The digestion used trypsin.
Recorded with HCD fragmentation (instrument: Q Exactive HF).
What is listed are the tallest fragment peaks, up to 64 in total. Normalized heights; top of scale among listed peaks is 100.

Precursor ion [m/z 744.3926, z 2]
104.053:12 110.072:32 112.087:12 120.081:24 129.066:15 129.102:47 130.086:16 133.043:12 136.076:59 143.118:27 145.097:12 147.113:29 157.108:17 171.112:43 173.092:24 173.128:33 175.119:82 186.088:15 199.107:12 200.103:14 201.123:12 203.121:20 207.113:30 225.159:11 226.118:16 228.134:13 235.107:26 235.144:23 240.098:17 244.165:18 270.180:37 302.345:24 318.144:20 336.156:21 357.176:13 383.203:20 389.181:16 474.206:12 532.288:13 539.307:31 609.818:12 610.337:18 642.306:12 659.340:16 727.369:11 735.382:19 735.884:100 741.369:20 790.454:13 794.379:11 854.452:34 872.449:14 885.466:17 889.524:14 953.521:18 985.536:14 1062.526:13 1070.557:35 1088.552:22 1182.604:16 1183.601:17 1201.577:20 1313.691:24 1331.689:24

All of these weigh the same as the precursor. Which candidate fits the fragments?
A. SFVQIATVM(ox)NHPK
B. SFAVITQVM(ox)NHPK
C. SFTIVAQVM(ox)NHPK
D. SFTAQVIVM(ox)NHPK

The answer is D, SFTAQVIVM(ox)NHPK.

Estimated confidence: 0.90
Fragment matches: 104.053 = immonium M | 110.072 = immonium H | 120.081 = immonium F | 129.102 = y1-H2O | 130.086 = y1-NH3 | 147.113 = y1 | 207.113 = a2 | 235.107 = b2 | 244.165 = y2 | 318.144 = b3-H2O | 336.156 = b3 | 389.181 = b4-H2O | 642.306 = y5 | 735.382 = precursor-H2O^2+ | 741.369 = y6 | 790.454 = y7-CH4SO | 854.452 = y7 | 889.524 = y8-CH4SO | 953.521 = y8